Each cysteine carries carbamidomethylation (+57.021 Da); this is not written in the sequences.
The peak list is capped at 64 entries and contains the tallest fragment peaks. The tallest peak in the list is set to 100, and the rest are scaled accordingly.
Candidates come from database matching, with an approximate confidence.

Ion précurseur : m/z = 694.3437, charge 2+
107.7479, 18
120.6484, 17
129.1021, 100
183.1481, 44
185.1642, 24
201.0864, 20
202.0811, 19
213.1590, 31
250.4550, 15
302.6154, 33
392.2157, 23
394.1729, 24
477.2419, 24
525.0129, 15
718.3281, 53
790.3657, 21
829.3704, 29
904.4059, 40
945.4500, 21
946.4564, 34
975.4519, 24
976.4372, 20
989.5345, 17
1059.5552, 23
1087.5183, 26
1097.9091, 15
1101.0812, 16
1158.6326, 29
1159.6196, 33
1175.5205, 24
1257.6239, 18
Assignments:
| m/z | ion |
|---|---|
| 185.1642 | a2 |
| 213.1590 | b2 |
| 477.2419 | y5 |
| 790.3657 | y8 |
| 829.3704 | y9-H2O |
| 904.4059 | y10 |
| 975.4519 | y11 |
| 1175.5205 | y13 |
Top candidate: IVAEAGGPTDGSASR
Posterior probability: 90%
Molecular formula: C56H94N18O23
Precursor mass error: -0.8 ppm
From protein: K Homology domain-containing protein (ASPBRDRAFT_249788, A0A1L9V1Q4)
Precursor neutral mass: 1386.673 Da

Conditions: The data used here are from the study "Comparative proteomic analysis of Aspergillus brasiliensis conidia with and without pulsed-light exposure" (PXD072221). The sample was prepared from Aspergillus brasiliensis CBS 101740. The sample: strain: CBS 101740; material: conidia; treatment: untreated control; dose: 0 J/cm2. Peptides were produced with trypsin as the protease. Recorded on Q Exactive HF.